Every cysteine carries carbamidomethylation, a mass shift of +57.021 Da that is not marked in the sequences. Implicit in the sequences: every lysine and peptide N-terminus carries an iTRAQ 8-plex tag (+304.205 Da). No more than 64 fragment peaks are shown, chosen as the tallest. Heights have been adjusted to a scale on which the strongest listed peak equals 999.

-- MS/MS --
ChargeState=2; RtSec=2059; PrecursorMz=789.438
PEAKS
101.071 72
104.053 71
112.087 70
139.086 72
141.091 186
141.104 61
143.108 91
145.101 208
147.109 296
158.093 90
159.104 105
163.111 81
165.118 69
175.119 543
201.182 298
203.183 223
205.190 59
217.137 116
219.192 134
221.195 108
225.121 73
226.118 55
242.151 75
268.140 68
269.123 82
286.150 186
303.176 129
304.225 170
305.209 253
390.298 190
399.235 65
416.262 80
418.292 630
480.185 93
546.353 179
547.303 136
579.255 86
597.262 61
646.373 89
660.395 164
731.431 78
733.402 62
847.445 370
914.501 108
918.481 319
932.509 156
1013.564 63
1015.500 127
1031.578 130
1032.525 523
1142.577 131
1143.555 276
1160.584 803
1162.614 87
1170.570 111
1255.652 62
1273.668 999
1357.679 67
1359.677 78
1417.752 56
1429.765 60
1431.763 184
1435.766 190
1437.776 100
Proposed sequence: IQNAGGSVMIQR
Probability: 0.99
Modifications: only the fixed ones
Theoretical neutral mass: 1576.8662 Da
Intensity explained: 55%
Backbone bonds with an ion: 10 of 11
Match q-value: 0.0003
Neutral mass: 1576.861 Da
Fragment assignments: 175.119 (y1+); 303.176 (y2+); 416.262 (y3+); 547.303 (y4+); 646.373 (y5+); 733.402 (y6+); 847.445 (y8+); 918.481 (y9+); 1032.525 (y10+); 1160.584 (y11+); 418.292 (b1+); 546.353 (b2+); 660.395 (b3+); 731.431 (b4+); 932.509 (b7+); 1031.578 (b8+); 1162.614 (b9+); 158.093 (y1-NH3+); 286.150 (y2-NH3+); 399.235 (y3-NH3+); 1015.500 (y10-NH3+); 1142.577 (y11-H2O+); 1143.555 (y11-NH3+); 914.501 (b7-H2O+); 1013.564 (b8-H2O+); 390.298 (a1+); 242.151 (IQ internal); 101.071 (Q immonium); 104.053 (M immonium); 112.087 (R-NH3 immonium)

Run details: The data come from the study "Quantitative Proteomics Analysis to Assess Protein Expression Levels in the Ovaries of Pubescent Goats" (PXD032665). The sample was prepared from Capra hircus. Experimental condition: strain: Anhui white goat; material: ovary; itraq mix: prepubertal and pubertal ovaries. Enzymatic digestion was performed using trypsin. The measurements were made on Q Exactive HF.